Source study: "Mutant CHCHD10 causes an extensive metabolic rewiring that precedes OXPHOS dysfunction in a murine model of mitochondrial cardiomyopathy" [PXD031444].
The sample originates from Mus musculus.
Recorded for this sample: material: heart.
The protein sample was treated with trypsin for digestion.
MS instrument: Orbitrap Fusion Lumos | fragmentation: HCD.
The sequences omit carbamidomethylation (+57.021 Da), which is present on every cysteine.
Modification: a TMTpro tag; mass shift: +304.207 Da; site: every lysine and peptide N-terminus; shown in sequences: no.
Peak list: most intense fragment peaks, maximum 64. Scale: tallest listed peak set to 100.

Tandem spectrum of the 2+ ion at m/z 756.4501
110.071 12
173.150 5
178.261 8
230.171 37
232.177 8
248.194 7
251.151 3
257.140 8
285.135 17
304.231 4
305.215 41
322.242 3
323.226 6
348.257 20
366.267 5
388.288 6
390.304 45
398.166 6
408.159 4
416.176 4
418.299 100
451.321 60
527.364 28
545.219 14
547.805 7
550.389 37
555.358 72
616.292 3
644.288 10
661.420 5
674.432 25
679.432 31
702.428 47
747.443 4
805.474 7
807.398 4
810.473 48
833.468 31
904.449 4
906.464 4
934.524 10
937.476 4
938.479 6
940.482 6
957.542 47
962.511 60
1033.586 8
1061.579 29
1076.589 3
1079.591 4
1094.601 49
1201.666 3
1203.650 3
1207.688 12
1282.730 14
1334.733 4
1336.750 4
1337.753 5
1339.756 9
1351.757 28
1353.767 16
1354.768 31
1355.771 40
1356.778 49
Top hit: LHFMEVK, probability 99%
Chemical formula: C58[13C]14H116N12[15N]4O16S
Backbone bonds with an ion: 6 of 6
Protein: Myosin-binding protein C, cardiac-type (Mybpc3, O70468)
Order not fixed by the main ion series: none
Fragment matches: 418.299 [b1], 555.358 [b2], 451.321 [y1], 962.511 [b5], 1094.601 [y6], 810.473 [y4], 702.428 [b3], 957.542 [y5], 390.304 [a1], 305.215 [whole tag], 550.389 [y2], 679.432 [y3], 833.468 [b4], 1061.579 [b6], 527.364 [a2], 674.432 [a3], 285.135 [internal HF], 545.219 [internal HFME], 110.071 [immonium H], 1033.586 [a6], 257.140 [internal HF-CO], 805.474 [a4], 547.805 [y6^2], 661.420 [y3-H2O], 408.159 [internal FME], 747.443 [p-H2O^2], 416.176 [internal HFM], 1076.589 [y6-H2O]